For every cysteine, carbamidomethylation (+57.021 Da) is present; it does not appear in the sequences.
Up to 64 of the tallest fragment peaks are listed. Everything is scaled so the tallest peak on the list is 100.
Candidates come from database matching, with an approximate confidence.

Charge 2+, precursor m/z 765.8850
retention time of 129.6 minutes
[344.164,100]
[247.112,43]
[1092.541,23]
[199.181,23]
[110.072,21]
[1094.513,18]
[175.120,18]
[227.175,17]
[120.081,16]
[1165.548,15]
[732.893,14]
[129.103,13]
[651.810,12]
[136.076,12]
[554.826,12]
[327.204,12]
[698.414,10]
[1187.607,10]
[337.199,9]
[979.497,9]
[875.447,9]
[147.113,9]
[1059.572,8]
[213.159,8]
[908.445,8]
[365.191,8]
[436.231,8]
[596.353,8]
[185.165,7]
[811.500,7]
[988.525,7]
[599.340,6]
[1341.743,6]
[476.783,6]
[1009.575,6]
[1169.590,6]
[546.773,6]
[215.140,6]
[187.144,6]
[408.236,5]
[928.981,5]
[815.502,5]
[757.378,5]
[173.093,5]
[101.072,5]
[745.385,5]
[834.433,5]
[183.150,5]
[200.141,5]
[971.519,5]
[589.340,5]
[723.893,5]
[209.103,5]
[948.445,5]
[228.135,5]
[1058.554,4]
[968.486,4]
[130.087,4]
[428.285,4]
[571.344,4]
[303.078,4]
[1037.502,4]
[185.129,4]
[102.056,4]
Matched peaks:
- Imm-E, 102.056
- y2, 247.112
- y3, 344.164
- a5, 571.344
- b5, 599.340
- b6, 698.414
- precursor-NH3^2, 757.378
- b7, 811.500
- b8, 971.519
- b9, 1058.554
- b10-H2O, 1169.590
- b10, 1187.607
Call: KDLEIVLCSEPPM - 99%
PTMs: only the fixed ones | Calculated monoisotopic mass: 1529.7470 Da | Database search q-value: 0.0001 | From protein: Calretinin (CALB2, P22676) | Organism: Homo sapiens | Observed mass: 1529.755 Da | Order not shown by the fragments: K1-I5, P12-M13

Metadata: Sample: Homo sapiens. Experimental condition: material: brain tissue; clinical group: idiopathic Parkinson's disease. Proteolytic enzyme: trypsin. The spectra come from Q Exactive HF, and fragmentation was by HCD.